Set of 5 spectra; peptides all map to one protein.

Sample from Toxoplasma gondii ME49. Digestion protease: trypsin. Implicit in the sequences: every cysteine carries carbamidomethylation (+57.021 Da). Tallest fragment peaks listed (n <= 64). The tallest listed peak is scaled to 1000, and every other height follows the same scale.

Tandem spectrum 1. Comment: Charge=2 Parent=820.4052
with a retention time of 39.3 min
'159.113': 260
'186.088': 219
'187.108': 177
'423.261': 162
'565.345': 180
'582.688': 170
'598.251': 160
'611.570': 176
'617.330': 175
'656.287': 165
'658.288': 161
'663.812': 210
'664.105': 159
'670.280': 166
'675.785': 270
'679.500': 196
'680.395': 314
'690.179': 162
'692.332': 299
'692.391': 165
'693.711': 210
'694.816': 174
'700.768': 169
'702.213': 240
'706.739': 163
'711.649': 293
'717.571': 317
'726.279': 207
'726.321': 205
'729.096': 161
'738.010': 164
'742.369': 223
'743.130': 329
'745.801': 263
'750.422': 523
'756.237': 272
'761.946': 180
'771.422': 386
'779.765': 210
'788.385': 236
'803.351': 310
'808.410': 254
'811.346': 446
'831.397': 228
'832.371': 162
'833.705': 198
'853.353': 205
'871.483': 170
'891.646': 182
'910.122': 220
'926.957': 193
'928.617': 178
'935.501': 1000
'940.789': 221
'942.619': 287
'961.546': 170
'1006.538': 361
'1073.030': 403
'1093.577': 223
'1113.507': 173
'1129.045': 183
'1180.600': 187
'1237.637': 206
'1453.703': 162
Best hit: SVSEGSSAGGAPMVLYK (0.99)
Fragment annotation:
a2	159.113
int AGG	186.088
b2	187.108
y3	423.261
y6	750.422
y9	935.501
y10	1006.538
y11	1093.577
y12	1180.600
y13	1237.637
y15	1453.703

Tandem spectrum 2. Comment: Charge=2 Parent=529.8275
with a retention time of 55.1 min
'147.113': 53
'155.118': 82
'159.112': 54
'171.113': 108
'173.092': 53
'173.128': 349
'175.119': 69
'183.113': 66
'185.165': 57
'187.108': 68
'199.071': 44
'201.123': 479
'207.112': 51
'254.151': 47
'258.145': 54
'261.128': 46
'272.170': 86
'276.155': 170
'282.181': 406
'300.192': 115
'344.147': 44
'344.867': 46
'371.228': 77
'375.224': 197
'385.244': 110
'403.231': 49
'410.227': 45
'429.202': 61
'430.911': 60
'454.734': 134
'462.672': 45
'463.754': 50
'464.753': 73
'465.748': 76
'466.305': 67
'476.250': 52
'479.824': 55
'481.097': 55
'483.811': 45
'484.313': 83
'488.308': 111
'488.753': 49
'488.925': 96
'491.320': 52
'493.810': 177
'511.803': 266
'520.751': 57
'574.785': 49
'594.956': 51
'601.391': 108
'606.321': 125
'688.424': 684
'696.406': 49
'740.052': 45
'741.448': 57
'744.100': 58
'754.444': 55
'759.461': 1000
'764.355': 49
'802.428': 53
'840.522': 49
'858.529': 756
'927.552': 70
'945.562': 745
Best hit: LSVASILVEK (0.99)
Fragment annotation:
y1	147.113
int SV-28	159.112
int VA	171.113
a2	173.128
b2-18	183.113
int SV	187.108
b2	201.123
y2-18	258.145
y2	276.155
b3-18	282.181
b3	300.192
b4	371.228
y3	375.224
int ASIL	385.244
y4	488.308
y5	601.391
y6	688.424
y7-18	741.448
y7	759.461
y8-18	840.522
y8	858.529
y9-18	927.552
y9	945.562

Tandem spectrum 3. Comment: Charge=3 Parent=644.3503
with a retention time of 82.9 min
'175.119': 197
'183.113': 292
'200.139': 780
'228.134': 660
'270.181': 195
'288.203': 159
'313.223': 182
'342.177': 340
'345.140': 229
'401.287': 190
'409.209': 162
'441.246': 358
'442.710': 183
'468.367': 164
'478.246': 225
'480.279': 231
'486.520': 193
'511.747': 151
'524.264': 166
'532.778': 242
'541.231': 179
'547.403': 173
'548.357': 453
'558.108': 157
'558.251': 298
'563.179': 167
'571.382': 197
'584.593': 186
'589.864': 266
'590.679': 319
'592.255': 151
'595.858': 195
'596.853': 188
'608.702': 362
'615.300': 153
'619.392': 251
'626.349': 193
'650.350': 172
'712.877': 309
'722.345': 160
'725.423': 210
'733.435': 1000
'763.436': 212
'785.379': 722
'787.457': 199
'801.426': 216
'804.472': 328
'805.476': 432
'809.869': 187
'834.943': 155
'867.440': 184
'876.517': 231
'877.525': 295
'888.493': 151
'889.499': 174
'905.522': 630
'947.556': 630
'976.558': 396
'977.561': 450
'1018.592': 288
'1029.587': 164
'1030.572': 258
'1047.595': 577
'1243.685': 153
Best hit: NLNVTQDVAATANAFLLR (0.99)
Fragment annotation:
y1	175.119
a2	200.139
b2	228.134
y2	288.203
b3	342.177
int TQD	345.140
y3	401.287
b4	441.246
y4	548.357
y5	619.392
y6	733.435
b7	785.379
y7	804.472
y8-17	888.493
y8	905.522
y9	976.558
y9 13C	977.561
y10-18	1029.587
y10-17	1030.572
y10	1047.595
y12-18	1243.685

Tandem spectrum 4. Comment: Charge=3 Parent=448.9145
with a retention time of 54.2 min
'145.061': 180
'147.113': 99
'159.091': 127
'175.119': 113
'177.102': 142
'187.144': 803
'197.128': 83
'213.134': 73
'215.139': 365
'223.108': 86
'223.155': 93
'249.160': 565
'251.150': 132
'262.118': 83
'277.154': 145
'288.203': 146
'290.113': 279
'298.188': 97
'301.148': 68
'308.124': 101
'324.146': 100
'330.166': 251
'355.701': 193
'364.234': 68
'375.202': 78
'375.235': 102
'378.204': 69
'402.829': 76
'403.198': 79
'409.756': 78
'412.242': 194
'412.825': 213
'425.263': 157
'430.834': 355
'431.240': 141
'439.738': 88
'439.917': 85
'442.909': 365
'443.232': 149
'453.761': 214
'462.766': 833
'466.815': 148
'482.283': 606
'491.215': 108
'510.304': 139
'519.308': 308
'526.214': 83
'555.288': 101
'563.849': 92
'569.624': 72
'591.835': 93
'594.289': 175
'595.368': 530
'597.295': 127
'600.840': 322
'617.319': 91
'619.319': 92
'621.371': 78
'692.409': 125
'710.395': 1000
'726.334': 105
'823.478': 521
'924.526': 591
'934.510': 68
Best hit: GSYITLDLGHLR (0.99)
Fragment annotation:
b2	145.061
y1	175.119
int IT-28	187.144
int IT-18	197.128
y3^2	213.134
int IT	215.139
int YI-28	249.160
int YI	277.154
y2	288.203
b3-18	290.113
y5^2	298.188
b3	308.124
int TLD	330.166
y6^2	355.701
int YIT	378.204
b4-18	403.198
y7^2	412.242
y3	425.263
p-18^3	442.909
y8-18^2	453.761
y8^2	462.766
y4	482.283
y9-18^2	510.304
y9^2	519.308
y10-18^2	591.835
y5	595.368
y10^2	600.840
y6	710.395
y7	823.478
y8	924.526
Apparently also in the isolation window: HLLDDMWHFK/3 at m/z 447.89, with y1 147.113, b2 251.150, b3 364.234, y3 431.240, b5 594.289, y4 617.319

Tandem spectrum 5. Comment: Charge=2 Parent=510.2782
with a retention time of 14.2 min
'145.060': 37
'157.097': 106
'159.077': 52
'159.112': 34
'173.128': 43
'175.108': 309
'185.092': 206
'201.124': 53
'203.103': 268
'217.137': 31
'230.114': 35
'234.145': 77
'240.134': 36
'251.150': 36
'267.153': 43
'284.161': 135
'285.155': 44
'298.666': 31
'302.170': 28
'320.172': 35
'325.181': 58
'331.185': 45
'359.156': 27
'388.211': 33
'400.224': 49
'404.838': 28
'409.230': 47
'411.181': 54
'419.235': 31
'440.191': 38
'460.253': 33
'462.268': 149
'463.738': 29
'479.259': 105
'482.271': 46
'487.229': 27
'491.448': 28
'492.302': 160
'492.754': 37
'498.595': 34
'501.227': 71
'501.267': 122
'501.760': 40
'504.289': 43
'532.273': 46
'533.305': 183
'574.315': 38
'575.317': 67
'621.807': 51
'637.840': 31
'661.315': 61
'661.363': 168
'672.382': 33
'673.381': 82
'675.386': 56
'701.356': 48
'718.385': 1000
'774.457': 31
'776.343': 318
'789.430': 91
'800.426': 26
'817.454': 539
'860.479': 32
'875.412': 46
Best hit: TTVGQASSIR (0.99)
Fragment annotation:
int VG	157.097
int AS	159.077
int TV-28	173.128
a2	175.108
b2-18	185.092
int TV	201.124
b2	203.103
y5^2	267.153
b3-18	284.161
int VGQ	285.155
b3	302.170
y6^2	331.185
y8-18^2	400.224
y8^2	409.230
y4	462.268
p-17^2	501.760
y5	533.305
y6	661.363
y7-17	701.356
y7	718.385
y8-17	800.426
y8	817.454
Apparently also in the isolation window: SGVDEEVER/2 at m/z 510.24, with b2 145.060, b4 359.156, y4 532.273, y5 661.315, y6 776.343, y7 875.412

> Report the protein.
Chorein N-terminal domain-containing protein (TGME49_291180, S8F0C5).